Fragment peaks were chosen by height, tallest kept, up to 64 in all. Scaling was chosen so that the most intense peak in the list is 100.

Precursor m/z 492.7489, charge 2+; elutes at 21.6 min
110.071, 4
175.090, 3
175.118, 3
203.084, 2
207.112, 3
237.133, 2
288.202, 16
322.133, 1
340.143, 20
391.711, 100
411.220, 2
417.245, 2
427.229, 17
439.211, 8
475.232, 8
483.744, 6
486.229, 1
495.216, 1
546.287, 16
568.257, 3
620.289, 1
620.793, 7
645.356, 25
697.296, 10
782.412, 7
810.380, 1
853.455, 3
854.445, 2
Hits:
1. MAHVEELR: near certain, 99%
Precursor mass error: -2.6 ppm; Stretches of unproven order: none
Annotated peaks: 110.071 Imm-H; 175.090 a2; 175.118 y1; 203.084 b2; 237.133 int HV; 288.202 y2; 322.133 b3-H2O; 340.143 b3; 391.711 y6^2; 411.220 a4; 417.245 y3; 427.229 y7^2; 439.211 b4; 483.744 precursor-H2O^2; 495.216 int HVEE; 546.287 y4; 568.257 b5; 645.356 y5; 697.296 b6; 782.412 y6; 810.380 b7; 853.455 y7

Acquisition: Experimental condition: run type: standard. Note that fragmentation was by HCD. Sample: chemically synthesised peptides.